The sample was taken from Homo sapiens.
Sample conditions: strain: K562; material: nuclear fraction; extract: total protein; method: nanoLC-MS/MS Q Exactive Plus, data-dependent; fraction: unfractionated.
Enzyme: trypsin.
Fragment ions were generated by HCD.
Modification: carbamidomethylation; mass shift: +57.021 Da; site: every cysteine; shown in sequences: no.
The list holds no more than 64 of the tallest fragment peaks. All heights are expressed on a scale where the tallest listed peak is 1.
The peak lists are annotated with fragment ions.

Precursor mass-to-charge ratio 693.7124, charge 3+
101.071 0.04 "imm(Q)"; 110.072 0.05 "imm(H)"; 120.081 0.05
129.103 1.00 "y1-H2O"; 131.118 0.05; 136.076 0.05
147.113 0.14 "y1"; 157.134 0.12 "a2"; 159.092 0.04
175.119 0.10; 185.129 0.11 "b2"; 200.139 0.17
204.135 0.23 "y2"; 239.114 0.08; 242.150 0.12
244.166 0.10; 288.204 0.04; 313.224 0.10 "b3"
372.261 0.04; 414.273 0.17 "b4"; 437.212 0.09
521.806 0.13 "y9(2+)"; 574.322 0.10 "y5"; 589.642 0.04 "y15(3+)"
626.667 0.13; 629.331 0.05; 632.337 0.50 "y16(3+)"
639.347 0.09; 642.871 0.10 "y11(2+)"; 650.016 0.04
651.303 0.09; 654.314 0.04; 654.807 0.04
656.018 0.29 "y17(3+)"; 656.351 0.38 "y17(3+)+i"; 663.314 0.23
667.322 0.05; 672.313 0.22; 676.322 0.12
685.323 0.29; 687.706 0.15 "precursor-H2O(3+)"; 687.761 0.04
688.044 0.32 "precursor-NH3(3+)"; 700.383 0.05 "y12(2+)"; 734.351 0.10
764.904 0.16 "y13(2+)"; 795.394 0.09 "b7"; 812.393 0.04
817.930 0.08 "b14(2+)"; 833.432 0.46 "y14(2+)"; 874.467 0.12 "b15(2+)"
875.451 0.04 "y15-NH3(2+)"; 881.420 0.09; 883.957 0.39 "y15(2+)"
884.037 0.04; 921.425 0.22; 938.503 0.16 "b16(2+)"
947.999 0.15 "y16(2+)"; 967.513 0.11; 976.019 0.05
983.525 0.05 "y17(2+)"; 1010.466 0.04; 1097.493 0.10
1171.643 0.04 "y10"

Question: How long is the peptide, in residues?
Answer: Peptide length = 18 residues.

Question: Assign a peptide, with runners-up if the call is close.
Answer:
#1 IAKTHEDIEAQIREIQGK (confidence 99%)